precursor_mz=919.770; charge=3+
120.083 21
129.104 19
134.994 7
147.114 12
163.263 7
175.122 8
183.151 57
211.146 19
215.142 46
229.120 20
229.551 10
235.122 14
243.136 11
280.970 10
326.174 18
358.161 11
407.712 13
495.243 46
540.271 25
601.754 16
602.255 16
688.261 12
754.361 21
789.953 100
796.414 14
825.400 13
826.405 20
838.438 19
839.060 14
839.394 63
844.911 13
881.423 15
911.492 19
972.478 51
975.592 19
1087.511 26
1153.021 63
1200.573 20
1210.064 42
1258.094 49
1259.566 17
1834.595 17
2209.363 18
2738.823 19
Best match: ELPIDEDEEMKDLLDFADVTYEK
Estimated confidence: probable
Runners-up: none
Calculated monoisotopic mass: 2756.2626 Da | Species: Homo sapiens | Measured neutral mass: 2756.288 Da | Stretches of unproven order: E1-L2, P3-I4, D5-L13, D18-V19, T20-E22
Assignments:
120.083 21 immonium F
129.104 19 y1-18
134.994 7 none
147.114 12 y1
163.263 7 none
175.122 8 none
183.151 57 none
211.146 19 none
215.142 46 a2
229.120 20 none
229.551 10 none
235.122 14 none
243.136 11 b2
280.970 10 none
326.174 18 internal-PID
358.161 11 none
407.712 13 none
495.243 46 none
540.271 25 y4
601.754 16 none
602.255 16 none
688.261 12 none
754.361 21 y6
789.953 100 none
796.414 14 none
825.400 13 y7
826.405 20 none
838.438 19 none
839.060 14 y21^3
839.394 63 none
844.911 13 none
881.423 15 none
911.492 19 none
972.478 51 y8
975.592 19 none
1087.511 26 y9
1153.021 63 y19^2
1200.573 20 y10
1210.064 42 none
1258.094 49 y21^2
1259.566 17 none
1834.595 17 none
2209.363 18 none
2738.823 19 none

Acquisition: The origin of the sample is Homo sapiens. The peptides come from proteins digested with trypsin. Fragmentation technique: HCD.